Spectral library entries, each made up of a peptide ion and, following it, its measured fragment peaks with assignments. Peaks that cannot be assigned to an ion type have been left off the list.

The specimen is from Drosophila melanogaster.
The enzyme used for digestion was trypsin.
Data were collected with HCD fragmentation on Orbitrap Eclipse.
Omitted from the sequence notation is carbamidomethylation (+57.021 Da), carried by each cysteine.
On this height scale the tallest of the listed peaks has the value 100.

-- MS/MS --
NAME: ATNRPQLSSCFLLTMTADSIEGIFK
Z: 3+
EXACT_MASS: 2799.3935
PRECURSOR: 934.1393
 m/z (Th)  Relative     label
=============================
  173.128      12.0 internal LS-28
  201.123      13.6 internal LS
  294.181      38.6        y2
  407.265      11.7        y3
  443.235      14.5        b4
  464.286      38.0        y4
  549.264      14.0  b10-18^2
  558.266      16.7     b10^2
  593.328      29.8        y5
  631.800      30.3     b11^2
  688.343      37.5     b12^2
  744.882      10.7     b13^2
  781.429      27.7        b7
  786.402      24.9  b14-18^2
  793.444      36.6        y7
  795.409      15.0     b14^2
  795.908      20.0 b14^2 isotope
  908.472      52.1        y8
  955.492      14.7        b9
  979.507      65.4        y9
 1039.495      10.7  b19-17^2
 1080.555     100.0       y10
 1115.523      36.4       b10
 1211.596      58.6       y11
 1234.595      18.0       a11
 1262.592      63.6       b11
 1312.642      76.3       y12
 1347.679      20.6       a12
 1375.674      47.5       b12
 1407.719      16.1    y13-18
 1425.728      22.4       y13
 1460.770      18.3       a13
 1488.756      31.2       b13
Reliability: very high, 99%